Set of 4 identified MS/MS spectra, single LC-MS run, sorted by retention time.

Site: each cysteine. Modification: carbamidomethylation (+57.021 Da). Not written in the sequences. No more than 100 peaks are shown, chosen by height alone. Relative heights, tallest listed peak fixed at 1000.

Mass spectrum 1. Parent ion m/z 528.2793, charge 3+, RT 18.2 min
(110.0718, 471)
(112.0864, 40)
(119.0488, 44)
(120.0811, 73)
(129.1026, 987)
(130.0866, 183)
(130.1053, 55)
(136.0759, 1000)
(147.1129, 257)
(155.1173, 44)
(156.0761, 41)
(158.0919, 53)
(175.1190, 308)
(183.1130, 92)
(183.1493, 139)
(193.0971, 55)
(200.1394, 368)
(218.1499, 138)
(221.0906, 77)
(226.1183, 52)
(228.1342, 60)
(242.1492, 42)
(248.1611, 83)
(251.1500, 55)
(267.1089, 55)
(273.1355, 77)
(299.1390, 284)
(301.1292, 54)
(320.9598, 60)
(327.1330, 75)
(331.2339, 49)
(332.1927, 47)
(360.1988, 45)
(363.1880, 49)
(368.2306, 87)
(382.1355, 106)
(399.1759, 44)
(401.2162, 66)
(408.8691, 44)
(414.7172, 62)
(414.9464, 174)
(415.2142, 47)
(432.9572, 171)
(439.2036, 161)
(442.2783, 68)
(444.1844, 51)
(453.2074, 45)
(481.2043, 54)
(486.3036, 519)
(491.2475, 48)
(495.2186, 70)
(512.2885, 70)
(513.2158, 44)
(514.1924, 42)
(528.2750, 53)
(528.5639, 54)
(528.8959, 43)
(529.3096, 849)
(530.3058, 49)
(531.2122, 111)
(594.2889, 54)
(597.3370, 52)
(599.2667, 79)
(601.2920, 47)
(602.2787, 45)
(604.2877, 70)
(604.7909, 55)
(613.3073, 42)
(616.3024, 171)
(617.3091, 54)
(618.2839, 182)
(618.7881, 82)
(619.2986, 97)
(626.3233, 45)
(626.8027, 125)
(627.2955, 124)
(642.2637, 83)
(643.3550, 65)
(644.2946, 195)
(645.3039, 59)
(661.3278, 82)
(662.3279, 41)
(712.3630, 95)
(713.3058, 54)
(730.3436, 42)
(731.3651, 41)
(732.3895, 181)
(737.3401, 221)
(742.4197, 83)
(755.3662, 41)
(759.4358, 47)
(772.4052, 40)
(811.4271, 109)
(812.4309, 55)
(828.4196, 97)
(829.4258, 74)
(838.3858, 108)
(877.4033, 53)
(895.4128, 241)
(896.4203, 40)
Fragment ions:
y1 +K 147.1129
y2 +A 218.1499
y3 +L 331.2339
y5 +EH 597.3370
y6 +D 712.3630
y7 +V 811.4271
b3 +[+43.0058]-RDE 444.1844
b4 +S 531.2122
b5 +L 644.2946
b6 +K 772.4052
b10(2+) 626.8027
y1-18 129.1026
y1-17 130.0866
y2-18 200.1394
y11-17(2+) 626.3233
b4-17 514.1924
b6-17 755.3662
b10-17(2+) 618.2839
a5 616.3024
parent(3+) 528.2750
internal DEH 382.1355
internal VDEH 481.2043
internal DEHL 495.2186
imm H 110.0718
imm R-17 112.0864
y1-18 isotope 130.1053
a5 isotope 617.3091
b10-17(2+) isotope 618.7881
b5 isotope 645.3039
y7 isotope 812.4309
Putative IDs:
* [+43.0058]-RDESLKVDEHLAK (prob. 0.99)
Share of listed intensity explained: 36%
Residues the ladder does not order: R1-E3, E9-H10

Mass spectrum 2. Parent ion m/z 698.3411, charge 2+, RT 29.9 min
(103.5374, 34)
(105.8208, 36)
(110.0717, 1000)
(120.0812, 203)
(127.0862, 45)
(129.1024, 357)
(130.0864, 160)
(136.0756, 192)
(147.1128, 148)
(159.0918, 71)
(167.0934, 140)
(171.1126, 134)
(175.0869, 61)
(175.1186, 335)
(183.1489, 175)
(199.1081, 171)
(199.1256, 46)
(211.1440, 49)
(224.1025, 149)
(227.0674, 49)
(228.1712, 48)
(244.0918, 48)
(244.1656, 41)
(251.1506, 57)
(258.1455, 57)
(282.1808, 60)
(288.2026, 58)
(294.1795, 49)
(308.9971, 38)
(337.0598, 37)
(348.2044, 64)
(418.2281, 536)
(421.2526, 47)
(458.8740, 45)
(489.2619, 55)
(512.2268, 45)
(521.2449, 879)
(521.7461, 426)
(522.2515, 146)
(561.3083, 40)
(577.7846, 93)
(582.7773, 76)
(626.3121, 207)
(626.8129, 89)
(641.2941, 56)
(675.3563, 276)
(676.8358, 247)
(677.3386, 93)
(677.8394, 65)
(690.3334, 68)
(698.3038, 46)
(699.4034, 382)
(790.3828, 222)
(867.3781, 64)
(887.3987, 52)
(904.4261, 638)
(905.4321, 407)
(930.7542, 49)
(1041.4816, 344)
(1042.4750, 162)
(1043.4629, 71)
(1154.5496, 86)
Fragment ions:
y1 +R 175.1186
y2 +I 288.2026
y4 +SW 561.3083
y5 +N 675.3563
y6 +D 790.3828
y7 +N 904.4261
y8 +H 1041.4816
y8(2+) 521.2449
y9(2+) +L 577.7846
y10(2+) +P 626.3121
y7-17 887.3987
b2-18 224.1025
internal PL-28 183.1489
internal PL 211.1440
internal LH 251.1506
internal PLH 348.2044
imm H 110.0717
imm W 159.0918
y8(2+) isotope 521.7461
y8(2+) 2nd isotope 522.2515
y10(2+) isotope 626.8129
y7 isotope 905.4321
Putative IDs:
* [+43.0058]-TPLHNDNSWIR (prob. 0.99)
Share of listed intensity explained: 57%
Residues the ladder does not order: S8-W9

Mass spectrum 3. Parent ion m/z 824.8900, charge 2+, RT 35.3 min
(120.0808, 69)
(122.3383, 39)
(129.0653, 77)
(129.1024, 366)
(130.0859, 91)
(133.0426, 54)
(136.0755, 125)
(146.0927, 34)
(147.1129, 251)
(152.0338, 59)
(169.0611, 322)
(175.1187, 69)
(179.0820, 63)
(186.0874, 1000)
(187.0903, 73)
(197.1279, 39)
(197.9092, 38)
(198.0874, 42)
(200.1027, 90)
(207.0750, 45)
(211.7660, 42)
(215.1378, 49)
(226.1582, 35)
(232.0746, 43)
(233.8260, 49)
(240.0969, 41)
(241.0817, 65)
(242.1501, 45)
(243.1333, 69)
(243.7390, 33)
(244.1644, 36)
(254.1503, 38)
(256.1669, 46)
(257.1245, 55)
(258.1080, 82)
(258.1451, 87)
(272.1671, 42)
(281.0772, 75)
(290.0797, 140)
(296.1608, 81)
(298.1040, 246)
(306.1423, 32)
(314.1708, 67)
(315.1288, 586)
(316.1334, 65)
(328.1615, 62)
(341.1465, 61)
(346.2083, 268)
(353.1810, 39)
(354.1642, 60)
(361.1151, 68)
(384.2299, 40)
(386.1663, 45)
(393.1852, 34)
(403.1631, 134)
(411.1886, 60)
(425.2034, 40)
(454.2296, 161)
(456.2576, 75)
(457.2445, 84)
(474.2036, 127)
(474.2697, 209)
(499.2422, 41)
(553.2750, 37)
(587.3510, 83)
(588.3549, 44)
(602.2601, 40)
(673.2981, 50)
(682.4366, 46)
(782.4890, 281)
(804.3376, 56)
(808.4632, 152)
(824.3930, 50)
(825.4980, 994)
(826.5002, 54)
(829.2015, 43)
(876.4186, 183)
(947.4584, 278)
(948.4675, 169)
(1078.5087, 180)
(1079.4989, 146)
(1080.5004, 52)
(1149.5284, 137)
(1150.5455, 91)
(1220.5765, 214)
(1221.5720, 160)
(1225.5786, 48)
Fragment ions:
y1 +K 147.1129
y3 +AQ 346.2083
y4 +Q 474.2697
y5 +L 587.3510
y7 +CE 876.4186
y8 +A 947.4584
y9 +M 1078.5087
y10 +A 1149.5284
y11 +A 1220.5765
b2 +GQ 186.0874
b3 +E 315.1288
b5 +LA 499.2422
y1-18 129.1024
y1-17 130.0859
y2-17 258.1451
y4-18 456.2576
y4-17 457.2445
b2-17 169.0611
b3-17 298.1040
b4-17 411.1886
parent(2+) 824.3930
internal QA 200.1027
internal EL-28 215.1378
internal AC 232.0746
internal QE-18 240.0969
internal LQ 242.1501
internal EL 243.1333
internal LAA 256.1669
internal QE 258.1080
internal CE 290.0797
internal ELA-18 296.1608
internal ELA 314.1708
internal QAQ 328.1615
internal ACE 361.1151
internal CEL 403.1631
internal ACEL 474.2036
imm C(cam) 133.0426
b2 isotope 187.0903
b3 isotope 316.1334
y5 isotope 588.3549
y8 isotope 948.4675
y11 isotope 1221.5720
Putative IDs:
* GQELAAMACELQAQK selected as M+1 (prob. 0.90)
Share of listed intensity explained: 63%
Residues the ladder does not order: G1-Q2, C9-E10, A13-Q14

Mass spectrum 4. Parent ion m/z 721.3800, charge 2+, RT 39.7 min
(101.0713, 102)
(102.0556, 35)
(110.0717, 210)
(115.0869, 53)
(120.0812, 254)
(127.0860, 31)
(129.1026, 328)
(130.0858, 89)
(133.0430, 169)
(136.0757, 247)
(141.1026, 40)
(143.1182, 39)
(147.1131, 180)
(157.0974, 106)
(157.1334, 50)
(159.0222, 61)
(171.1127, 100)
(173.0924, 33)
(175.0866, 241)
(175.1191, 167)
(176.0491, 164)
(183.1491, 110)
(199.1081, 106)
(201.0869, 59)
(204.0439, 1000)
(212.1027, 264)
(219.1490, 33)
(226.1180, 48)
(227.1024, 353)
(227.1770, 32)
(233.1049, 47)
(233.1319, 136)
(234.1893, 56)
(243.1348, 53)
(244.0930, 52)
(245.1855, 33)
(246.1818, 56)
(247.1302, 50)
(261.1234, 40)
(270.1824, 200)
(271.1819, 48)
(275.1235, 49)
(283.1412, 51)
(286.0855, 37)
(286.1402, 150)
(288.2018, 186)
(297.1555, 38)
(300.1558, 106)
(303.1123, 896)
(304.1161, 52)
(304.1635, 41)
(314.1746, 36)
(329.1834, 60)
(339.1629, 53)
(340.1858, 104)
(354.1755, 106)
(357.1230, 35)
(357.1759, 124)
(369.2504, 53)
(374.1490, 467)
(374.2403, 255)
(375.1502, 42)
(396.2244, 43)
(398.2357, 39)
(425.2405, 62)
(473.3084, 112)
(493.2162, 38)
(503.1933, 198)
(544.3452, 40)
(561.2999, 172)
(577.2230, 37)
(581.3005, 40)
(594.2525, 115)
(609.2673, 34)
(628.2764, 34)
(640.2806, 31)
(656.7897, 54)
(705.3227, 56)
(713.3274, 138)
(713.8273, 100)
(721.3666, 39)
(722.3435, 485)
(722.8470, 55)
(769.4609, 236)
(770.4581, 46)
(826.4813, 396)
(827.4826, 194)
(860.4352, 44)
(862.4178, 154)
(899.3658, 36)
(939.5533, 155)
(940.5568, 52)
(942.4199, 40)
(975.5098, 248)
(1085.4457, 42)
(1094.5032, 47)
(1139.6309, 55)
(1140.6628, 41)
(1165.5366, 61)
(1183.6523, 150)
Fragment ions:
y1 +K 147.1131
y2 +V 246.1818
y4 +GA 374.2403
y5 +V 473.3084
y6 +A 544.3452
y8 +PQ 769.4609
y9 +G 826.4813
b1 +[+43.0058]-C 204.0439
b2 +V 303.1123
b3 +A 374.1490
b4 +E 503.1933
y1-18 129.1026
y1-17 130.0858
a1 176.0491
internal GPQ 283.1412
internal PQA 297.1555
internal VAE 300.1558
internal GPQA 354.1755
internal LGPQ 396.2244
imm Q 101.0713
imm E 102.0556
imm C(cam) 133.0430
b2 isotope 304.1161
b3 isotope 375.1502
y8 isotope 770.4581
y9 isotope 827.4826
Putative IDs:
* [+43.0058]-CVAELGPQAVGAVK (prob. 0.99)
Share of listed intensity explained: 44%
Residues the ladder does not order: P7-Q8, G11-A12

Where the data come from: The sample was prepared from Homo sapiens. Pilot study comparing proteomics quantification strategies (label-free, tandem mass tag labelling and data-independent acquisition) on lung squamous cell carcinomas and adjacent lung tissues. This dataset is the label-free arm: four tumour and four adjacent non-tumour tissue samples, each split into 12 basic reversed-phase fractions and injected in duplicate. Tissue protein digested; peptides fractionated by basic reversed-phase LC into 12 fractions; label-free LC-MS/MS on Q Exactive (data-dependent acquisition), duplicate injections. Experimental condition: material: lung tissue; clinical group: adjacent non-tumor lung; method: label-free LC-MS/MS, Q Exactive, basic reversed-phase fractionation; fraction: bRPLC fraction 02. Digestion: trypsin. MS/MS fragmentation: HCD.